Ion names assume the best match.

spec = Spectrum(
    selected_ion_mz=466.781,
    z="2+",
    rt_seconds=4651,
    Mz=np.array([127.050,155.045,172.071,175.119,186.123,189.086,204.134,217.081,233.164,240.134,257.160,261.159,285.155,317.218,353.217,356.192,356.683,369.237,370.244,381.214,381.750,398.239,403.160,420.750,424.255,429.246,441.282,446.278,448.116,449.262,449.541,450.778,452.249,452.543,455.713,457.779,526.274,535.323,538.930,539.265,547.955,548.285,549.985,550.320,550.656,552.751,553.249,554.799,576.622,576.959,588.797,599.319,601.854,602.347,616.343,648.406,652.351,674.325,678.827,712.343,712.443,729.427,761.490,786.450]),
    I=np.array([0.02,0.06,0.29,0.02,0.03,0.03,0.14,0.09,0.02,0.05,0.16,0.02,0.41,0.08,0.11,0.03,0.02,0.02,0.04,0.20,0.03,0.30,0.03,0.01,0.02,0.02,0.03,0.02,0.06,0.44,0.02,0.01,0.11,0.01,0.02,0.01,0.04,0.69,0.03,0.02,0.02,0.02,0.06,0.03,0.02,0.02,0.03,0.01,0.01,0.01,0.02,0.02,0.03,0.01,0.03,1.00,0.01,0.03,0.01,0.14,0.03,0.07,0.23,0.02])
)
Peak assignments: 204.134 -> y2 | 317.218 -> y3 | 535.323 -> y5 | 648.406 -> y6 | 761.490 -> y7 | 172.071 -> b2 | 285.155 -> b3 | 398.239 -> b4 | 616.343 -> b6 | 729.427 -> b7 | 786.450 -> b8 | 186.123 -> y2-H2O | 446.278 -> y4-H2O | 155.045 -> b2-NH3 | 381.214 -> b4-NH3 | 452.249 -> b5-NH3 | 599.319 -> b6-NH3 | 257.160 -> a3 | 370.244 -> a4 | 457.779 -> prec-H2O^2+ | 233.164 -> int. FL-CO | 261.159 -> int. FL
Rank 1: GNIIAFLGK (very high)
PTMs: none
Bond coverage: 6 of 8
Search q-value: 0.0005
Neutral mass: 931.547 Da

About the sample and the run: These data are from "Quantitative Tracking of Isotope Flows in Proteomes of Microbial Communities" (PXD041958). The sample: organism: acid mine drainage microbial community; material: biofilm; time: time point 0; setting: laboratory bioreactor, 40 °C, aerobic. Digestion: trypsin. Acquisition: CID on LTQ Orbitrap Velos.